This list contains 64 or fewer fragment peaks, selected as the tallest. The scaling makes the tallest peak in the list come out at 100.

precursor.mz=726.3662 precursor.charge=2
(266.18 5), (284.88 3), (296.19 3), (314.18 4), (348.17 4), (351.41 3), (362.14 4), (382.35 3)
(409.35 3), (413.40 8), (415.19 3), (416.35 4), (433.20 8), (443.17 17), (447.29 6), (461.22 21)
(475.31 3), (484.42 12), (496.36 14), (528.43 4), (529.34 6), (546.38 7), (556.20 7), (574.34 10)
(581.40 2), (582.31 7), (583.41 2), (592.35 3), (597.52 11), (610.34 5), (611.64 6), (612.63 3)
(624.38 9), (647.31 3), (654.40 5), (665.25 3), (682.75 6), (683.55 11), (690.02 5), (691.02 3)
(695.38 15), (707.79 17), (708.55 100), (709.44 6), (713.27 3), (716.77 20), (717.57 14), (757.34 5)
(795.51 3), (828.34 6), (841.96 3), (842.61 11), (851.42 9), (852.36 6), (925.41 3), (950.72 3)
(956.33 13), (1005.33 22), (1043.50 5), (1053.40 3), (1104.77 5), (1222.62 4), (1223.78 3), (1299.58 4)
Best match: FAEVYFAQSQQK[Label:13C(6)]
Reliability: 0.99
Next best: none close
Mods: a heavy SILAC label on K12; Chemical formula: C61[13C]6H96N16O20; Share of listed intensity explained: 26%; Bonds covered: 8 of 11; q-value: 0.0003; Source protein: Malectin (Mlec, Q6ZQI3); Location: 126-137; Protein's organism: Mus musculus
Peaks accounted for:
  1005.33 y8
  695.38 y6
  496.36 y4
  956.33 b8
  842.61 y7
  624.38 y5
  582.31 a5
  828.34 b7
  447.29 b4
  1043.50 b9
  757.34 b6
  1104.77 y9
  610.34 b5
  1299.58 b11
  348.17 b3
  409.35 y3
  592.35 b5-H2O

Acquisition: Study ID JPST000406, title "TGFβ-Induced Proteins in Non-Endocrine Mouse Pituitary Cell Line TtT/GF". Sample species: Mus musculus. Sample conditions: strain: TtT/GF; material: cultured cells; silac mix: vehicle (light) and SB431542 TGFβ receptor I inhibitor (heavy); fraction: fraction 10. Peptides were produced with trypsin as the protease. Acquired on LTQ Orbitrap. Low-resolution MS/MS; allow 0.5 m/z on fragment masses.